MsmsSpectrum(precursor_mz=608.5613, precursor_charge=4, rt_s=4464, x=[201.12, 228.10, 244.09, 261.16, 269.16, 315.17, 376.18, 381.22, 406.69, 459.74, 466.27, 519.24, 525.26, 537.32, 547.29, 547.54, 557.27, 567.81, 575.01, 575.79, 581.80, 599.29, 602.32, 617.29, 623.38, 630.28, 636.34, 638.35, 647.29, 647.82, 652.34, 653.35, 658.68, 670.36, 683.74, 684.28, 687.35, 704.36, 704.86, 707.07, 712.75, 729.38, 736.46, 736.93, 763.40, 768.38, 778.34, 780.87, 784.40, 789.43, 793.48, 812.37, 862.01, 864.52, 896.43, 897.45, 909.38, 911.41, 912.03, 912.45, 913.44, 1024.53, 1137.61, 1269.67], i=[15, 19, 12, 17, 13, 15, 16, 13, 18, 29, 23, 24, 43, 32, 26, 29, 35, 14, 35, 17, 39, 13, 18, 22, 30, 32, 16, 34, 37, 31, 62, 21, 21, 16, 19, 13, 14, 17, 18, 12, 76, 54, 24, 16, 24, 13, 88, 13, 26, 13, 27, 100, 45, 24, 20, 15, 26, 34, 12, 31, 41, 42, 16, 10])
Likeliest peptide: (+43.01)-TTPDGRLLHEMILVC(+57.02)DAYRK
Match probability: 0.90
Modifications: carbamylation on the N-terminus and carbamidomethylation on C15
Chemical formula: C104H171N31O32S2
Precursor mass error: +0.5 ppm
Bond coverage: 9 of 19
Source protein: Coatomer subunit beta (COPB1, P53618)
Protein positions: 88-107
Protein's organism: Homo sapiens
Residues the ladder does not order: T1-T2, P3-D4, G5-L7, L8-M11, L13-V14, Y18-K20
Interpreted peaks:
  466.27 y3
  537.32 y4
  269.16 y4^2
  652.34 y5
  812.37 y6
  406.69 y6^2
  1024.53 y8
  1137.61 y9
  658.68 y16^3
  729.38 y18^3
  547.29 y18^4
  784.40 b7
  647.82 b11^2
  704.36 b12^2
  228.10 b2-H2O
  315.17 a3
  547.54 y18^4 13C
  704.86 b12^2 13C
Another precursor seems to contribute: SPIC(+57.02)VLNEMMQNEEK [z=3] - b5 557.27, b6 670.36, y6 778.34, y7 909.38, b8 913.44

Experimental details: Organism: Homo sapiens. Sample details: strain: U2OS; treatment: hydroxyurea; time: 24 h; extract: His10-SUMO-2 conjugate purification (denaturing). Protease used: trypsin. Fragmentation used: HCD.